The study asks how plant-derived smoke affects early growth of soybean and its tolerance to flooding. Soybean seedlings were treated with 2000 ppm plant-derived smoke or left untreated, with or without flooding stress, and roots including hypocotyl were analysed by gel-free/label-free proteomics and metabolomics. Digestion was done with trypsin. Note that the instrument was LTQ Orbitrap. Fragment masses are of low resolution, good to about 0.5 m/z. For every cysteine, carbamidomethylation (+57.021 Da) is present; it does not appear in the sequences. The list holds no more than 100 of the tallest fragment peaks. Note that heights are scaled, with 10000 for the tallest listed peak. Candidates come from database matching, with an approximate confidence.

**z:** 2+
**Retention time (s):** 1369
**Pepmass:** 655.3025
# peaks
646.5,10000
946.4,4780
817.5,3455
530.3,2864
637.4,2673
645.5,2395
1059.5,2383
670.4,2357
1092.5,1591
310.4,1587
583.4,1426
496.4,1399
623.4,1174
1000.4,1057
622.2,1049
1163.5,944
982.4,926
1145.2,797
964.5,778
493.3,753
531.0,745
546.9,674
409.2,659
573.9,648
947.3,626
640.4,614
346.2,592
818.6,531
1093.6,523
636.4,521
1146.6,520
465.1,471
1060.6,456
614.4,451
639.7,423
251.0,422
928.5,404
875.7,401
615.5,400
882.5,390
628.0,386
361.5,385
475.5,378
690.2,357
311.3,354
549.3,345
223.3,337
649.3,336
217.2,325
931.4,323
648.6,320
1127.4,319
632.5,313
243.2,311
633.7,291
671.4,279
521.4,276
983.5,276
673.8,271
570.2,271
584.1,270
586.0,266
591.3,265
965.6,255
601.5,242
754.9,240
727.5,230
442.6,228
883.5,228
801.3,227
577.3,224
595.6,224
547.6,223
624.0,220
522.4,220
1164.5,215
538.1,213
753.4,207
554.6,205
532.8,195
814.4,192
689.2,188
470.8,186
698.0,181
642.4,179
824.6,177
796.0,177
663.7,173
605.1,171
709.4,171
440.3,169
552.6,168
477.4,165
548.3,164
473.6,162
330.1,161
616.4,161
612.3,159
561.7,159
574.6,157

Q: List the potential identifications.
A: YSIEM[Oxidation]SSSVYK [99%]

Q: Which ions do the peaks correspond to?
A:
m/z 310.4: y2 +YK
m/z 496.4: y4 +SV
m/z 583.4: y5 +S
m/z 670.4: y6 +S
m/z 817.5: y7 +M[Oxidation]
m/z 946.4: y8 +E
m/z 1059.5: y9 +I
m/z 530.3: y9 2+
m/z 1146.6: y10 +S
m/z 493.3: b4
m/z 640.4: b5 +M[Oxidation]
m/z 727.5: b6 +S
m/z 1000.4: b9 +SSV
m/z 1163.5: b10 +Y
m/z 928.5: y8-H2O
m/z 346.2: b3-H2O
m/z 622.2: b5-H2O
m/z 982.4: b9-H2O
m/z 646.5: precursor-H2O 2+
m/z 671.4: y6 iso1
m/z 818.6: y7 iso1
m/z 947.3: y8 iso1
m/z 983.5: b9-H2O iso1
m/z 1060.6: y9 iso1
m/z 1164.5: b10 iso1